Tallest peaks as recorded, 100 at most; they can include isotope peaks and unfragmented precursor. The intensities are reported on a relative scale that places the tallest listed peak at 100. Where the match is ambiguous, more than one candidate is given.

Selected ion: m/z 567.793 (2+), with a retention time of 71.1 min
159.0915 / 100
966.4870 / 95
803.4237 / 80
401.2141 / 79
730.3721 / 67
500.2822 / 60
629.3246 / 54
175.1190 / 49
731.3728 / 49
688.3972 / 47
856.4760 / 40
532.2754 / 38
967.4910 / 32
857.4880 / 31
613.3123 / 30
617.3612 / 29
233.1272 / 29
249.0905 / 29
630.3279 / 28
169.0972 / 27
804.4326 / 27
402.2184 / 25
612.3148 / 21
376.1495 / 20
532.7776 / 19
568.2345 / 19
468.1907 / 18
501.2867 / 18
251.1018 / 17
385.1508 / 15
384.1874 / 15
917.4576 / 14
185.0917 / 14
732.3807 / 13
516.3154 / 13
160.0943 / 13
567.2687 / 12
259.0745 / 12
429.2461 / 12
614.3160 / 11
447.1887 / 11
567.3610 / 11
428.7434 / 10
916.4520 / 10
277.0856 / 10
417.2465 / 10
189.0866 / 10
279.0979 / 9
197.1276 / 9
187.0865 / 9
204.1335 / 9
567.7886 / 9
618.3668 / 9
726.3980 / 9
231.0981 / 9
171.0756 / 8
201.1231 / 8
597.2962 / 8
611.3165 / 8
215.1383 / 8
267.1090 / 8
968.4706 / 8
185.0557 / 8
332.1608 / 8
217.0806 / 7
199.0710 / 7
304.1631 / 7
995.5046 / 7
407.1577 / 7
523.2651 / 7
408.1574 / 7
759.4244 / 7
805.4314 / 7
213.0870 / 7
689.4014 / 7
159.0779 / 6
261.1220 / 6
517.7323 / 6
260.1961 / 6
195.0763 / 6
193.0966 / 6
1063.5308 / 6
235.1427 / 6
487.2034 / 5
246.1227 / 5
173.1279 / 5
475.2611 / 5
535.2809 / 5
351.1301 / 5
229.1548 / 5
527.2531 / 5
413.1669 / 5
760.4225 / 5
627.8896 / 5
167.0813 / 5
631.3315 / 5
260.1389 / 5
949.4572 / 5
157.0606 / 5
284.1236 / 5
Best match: APYDATVIER (0.99)
Molecular formula: C50H79N13O17; Share of listed intensity explained: 31%; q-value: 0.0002; Source protein: Glutamyl-tRNA(Gln) amidotransferase subunit A (gatA, O66610); Taxon: Aquifex aeolicus; Peptide ends: one end was not made by the enzyme
Peaks accounted for: y8 at 966.4870, y7 at 803.4237, y1 at 175.1190, y6 at 688.3972, y9^2 at 532.2754, y8 iso1 at 967.4910, y5 at 617.3612, b2 at 169.0972, y7 iso1 at 804.4326, internal PYD at 376.1495, y9^2 iso1 at 532.7776, y4 at 516.3154, b4 at 447.1887, y3 at 417.2465, y5 iso1 at 618.3668, b3 at 332.1608, y2 at 304.1631, y9-18^2 at 523.2651, y7 iso2 at 805.4314, y6 iso1 at 689.4014, y9 at 1063.5308, y8-17 at 949.4572

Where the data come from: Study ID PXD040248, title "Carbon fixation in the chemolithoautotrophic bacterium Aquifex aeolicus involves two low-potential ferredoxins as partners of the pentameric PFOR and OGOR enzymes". Species of origin: Aquifex aeolicus. Cells lysed, total soluble and membrane proteins solubilised in 5% SDS, trypsin digested on S-Trap micro columns; nano-LC C18 (EASY-spray) on Q Exactive Plus, top-10 data-dependent acquisition, Proteome Discoverer/Sequest search. Recorded for this sample: strain: VF5; material: cells; medium: SME mineral medium with thiosulfate under H2/CO2; time: late exponential phase; extract: total protein extract (5% SDS), S-Trap digestion. Digestion enzyme: trypsin. Spectra were acquired by HCD fragmentation.